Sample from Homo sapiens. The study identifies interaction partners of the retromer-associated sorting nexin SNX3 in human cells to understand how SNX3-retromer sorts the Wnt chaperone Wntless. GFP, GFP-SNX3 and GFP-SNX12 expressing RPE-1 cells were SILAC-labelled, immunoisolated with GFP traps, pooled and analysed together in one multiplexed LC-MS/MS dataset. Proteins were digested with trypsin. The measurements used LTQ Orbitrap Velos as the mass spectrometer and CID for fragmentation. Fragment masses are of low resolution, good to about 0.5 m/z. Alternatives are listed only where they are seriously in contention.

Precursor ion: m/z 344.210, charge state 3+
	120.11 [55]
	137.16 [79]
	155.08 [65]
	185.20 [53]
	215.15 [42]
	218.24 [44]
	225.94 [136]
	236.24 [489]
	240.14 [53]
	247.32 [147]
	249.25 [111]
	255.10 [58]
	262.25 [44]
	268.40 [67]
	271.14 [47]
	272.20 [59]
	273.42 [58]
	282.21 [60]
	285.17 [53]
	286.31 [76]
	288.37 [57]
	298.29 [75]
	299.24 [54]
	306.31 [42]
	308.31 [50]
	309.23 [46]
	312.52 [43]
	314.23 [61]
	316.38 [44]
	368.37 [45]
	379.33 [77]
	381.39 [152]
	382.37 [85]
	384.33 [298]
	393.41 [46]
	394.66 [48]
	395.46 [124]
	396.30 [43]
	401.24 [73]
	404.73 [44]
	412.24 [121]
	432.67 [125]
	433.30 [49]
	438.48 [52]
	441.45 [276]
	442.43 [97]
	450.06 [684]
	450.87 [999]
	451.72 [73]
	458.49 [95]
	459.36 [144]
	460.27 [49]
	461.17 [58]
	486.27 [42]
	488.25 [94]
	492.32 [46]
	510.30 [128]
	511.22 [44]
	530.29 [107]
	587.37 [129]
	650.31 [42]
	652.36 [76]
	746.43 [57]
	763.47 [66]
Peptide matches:
* LQHAAELIK(+8)	99%
PTMs: a heavy SILAC label on K9; Theoretical neutral mass: 1029.6062 Da; Bonds covered: 8 of 8; Species: Homo sapiens; Precursor neutral mass: 1029.608 Da
Labelled peaks:
	120.11 [55] (none)
	137.16 [79] (none)
	155.08 [65] (y_1+)
	185.20 [53] (none)
	215.15 [42] (none)
	218.24 [44] (none)
	225.94 [136] (b_4++)
	236.24 [489] (none)
	240.14 [53] (none)
	247.32 [147] (none)
	249.25 [111] (none)
	255.10 [58] (none)
	262.25 [44] (none)
	268.40 [67] (none)
	271.14 [47] (none)
	272.20 [59] (none)
	273.42 [58] (none)
	282.21 [60] (none)
	285.17 [53] (none)
	286.31 [76] (none)
	288.37 [57] (none)
	298.29 [75] (none)
	299.24 [54] (none)
	306.31 [42] (none)
	308.31 [50] (none)
	309.23 [46] (none)
	312.52 [43] (none)
	314.23 [61] (none)
	316.38 [44] (none)
	368.37 [45] (none)
	379.33 [77] (none)
	381.39 [152] (y_3+)
	382.37 [85] (none)
	384.33 [298] (none)
	393.41 [46] (none)
	394.66 [48] (none)
	395.46 [124] (y_7++)
	396.30 [43] (none)
	401.24 [73] (none)
	404.73 [44] (none)
	412.24 [121] (none)
	432.67 [125] (none)
	433.30 [49] (none)
	438.48 [52] (none)
	441.45 [276] (none)
	442.43 [97] (none)
	450.06 [684] (b_4+)
	450.87 [999] (none)
	451.72 [73] (none)
	458.49 [95] (none)
	459.36 [144] (y_8++)
	460.27 [49] (none)
	461.17 [58] (none)
	486.27 [42] (none)
	488.25 [94] (none)
	492.32 [46] (none)
	510.30 [128] (y_4+)
	511.22 [44] (y_4+ M+1)
	530.29 [107] (none)
	587.37 [129] (none)
	650.31 [42] (b_6+)
	652.36 [76] (y_6+)
	746.43 [57] (none)
	763.47 [66] (b_7+)